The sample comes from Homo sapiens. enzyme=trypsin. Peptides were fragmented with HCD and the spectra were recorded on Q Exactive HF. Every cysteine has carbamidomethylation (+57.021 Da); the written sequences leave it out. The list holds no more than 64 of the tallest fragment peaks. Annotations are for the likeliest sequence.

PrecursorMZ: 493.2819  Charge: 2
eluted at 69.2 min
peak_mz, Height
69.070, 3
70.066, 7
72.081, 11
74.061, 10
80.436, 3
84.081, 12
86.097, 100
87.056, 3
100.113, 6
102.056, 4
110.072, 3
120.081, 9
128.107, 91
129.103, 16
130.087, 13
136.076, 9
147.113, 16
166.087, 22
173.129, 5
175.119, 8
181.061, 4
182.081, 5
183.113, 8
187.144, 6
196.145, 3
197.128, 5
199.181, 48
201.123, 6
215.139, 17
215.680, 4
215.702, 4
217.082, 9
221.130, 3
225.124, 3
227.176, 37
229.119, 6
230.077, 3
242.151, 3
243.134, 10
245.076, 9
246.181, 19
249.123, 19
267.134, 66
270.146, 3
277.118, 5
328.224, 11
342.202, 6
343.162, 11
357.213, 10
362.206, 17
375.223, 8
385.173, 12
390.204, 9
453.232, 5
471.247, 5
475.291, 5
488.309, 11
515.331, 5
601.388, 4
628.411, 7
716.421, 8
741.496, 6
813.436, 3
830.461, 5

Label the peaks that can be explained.
V immonium (72.081); K-NH3 immonium (84.081); L/I immonium (86.097); N immonium (87.056); E immonium (102.056); a1 (128.107); y1-H2O (129.103); y1-NH3 (130.087); y1 (147.113); a2 (242.151); y2 (246.181); b2 (270.146); internal-DII (342.202); internal-NDI (343.162); y3-H2O (357.213); y3 (375.223); b3 (385.173); internal-DIIE (471.247); y4 (488.309); y5 (601.388); y6 (716.421); y7-NH3 (813.436); y7 (830.461)

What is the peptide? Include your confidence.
{"(ac)-INDIIEVK": "probable"}